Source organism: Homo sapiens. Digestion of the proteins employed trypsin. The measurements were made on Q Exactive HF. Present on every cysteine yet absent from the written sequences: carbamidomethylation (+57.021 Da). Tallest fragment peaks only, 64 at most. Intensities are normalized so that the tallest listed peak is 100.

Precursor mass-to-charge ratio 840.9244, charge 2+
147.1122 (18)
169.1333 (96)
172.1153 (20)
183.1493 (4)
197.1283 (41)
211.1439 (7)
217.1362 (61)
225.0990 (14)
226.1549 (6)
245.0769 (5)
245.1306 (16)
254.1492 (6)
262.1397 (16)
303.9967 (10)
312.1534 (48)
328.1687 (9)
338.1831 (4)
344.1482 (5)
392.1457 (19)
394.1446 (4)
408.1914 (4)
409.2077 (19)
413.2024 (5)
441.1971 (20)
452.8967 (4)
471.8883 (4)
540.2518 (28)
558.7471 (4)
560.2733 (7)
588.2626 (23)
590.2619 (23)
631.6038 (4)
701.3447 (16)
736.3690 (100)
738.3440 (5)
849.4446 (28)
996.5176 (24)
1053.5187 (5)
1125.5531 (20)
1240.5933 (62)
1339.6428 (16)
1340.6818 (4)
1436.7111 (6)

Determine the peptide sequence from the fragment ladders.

At charge 2+, a precursor m/z of 840.9244 gives a neutral mass of 1679.834 Da.

y ions in order from the C-terminus, measured from water plus a proton (19.018):
y1 147.1122: +128.0944 = K
y2 262.1397: +115.0275 = D
y3 409.2077: +147.0680 = F
y4 540.2518: +131.0441 = M
y6 736.3690: +196.1172 = a gap consistent with P + V
y7 849.4446: +113.0756 = L/I
y8 996.5176: +147.0730 = F
y9 1125.5531: +129.0355 = E
y10 1240.5933: +115.0402 = D
y11 1339.6428: +99.0495 = V
y12 1436.7111: +97.0683 = P
End of the y ladder to MH+: 244.13 = a gap consistent with F + P, or L/I + M

These steps get as far as (244.13 Da)PVDEFL(196.1172 Da)MFDK, leaving the gaps open. I and L are not distinguished.

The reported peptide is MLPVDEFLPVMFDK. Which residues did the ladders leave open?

Gap 244.13 -> ML (244.125)
Gap 196.1172 -> PV (196.121)
Total: 1679.830 Da calculated, 1679.834 Da from the precursor.

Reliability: near certain
Peak annotations: 147.1122 y1, 169.1333 int(PV-CO), 183.1493 int(LP-CO), 197.1283 int(PV), 211.1439 int(LP), 217.1362 a2, 245.0769 int(DE), 245.1306 b2, 262.1397 y2, 312.1534 int(PVD), 328.1687 int(PVM), 392.1457 int(DEF), 394.1446 int(MFD), 409.2077 y3, 441.1971 int(PVDE), 540.2518 y4, 588.2626 int(PVDEF), 590.2619 int(PVMFD), 701.3447 int(PVDEFL), 736.3690 y6, 849.4446 y7, 996.5176 y8, 1125.5531 y9, 1240.5933 y10, 1339.6428 y11, 1436.7111 y12